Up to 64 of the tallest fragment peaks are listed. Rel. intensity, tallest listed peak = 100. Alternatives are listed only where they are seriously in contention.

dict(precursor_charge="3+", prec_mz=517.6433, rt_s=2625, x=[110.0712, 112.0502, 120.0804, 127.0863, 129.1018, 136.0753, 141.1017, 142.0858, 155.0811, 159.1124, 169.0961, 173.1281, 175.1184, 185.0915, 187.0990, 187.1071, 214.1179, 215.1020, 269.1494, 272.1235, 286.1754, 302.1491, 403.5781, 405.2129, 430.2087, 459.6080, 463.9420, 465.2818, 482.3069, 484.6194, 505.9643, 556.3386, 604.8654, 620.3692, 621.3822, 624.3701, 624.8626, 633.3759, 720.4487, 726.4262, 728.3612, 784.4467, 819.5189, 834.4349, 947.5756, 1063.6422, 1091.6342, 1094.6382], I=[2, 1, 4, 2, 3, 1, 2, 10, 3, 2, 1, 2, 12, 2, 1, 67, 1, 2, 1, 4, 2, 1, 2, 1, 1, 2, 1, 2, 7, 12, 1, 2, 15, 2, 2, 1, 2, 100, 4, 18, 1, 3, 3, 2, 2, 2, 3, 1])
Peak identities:
ion	m/z
imm. F	120.0804
internal GP-CO	127.0863
internal GP	155.0811
y1	175.1184
b2-NH3	269.1494
b2	286.1754
internal GPF	302.1491
y10^3	403.5781
internal GPFQ	430.2087
y4-NH3	465.2818
y4	482.3069
y12^3	484.6194
y9^2	556.3386
y10^2	604.8654
y5-NH3	621.3822
y11-NH3^2	624.8626
y11^2	633.3759
y6-NH3	720.4487
y12^2	726.4262
y7-NH3	819.5189
y8-NH3	947.5756
y9-NH3	1094.6382
Best candidate: VK[Carboxymethyl]GPFQVVRPPLR - moderate

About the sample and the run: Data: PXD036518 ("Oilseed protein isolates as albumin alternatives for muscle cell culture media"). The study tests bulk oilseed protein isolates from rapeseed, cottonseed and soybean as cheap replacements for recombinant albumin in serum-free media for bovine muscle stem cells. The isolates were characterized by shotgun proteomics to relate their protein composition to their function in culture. Experimental condition: organism: Brassica napus; material: rapeseed protein isolate; extract: alkaline extraction, acid precipitation, soluble at pH 7.2, ultrafiltration 3 kDa. The proteins were cleaved with trypsin. The instrument was Orbitrap Exploris 480, and the fragmentation method was HCD.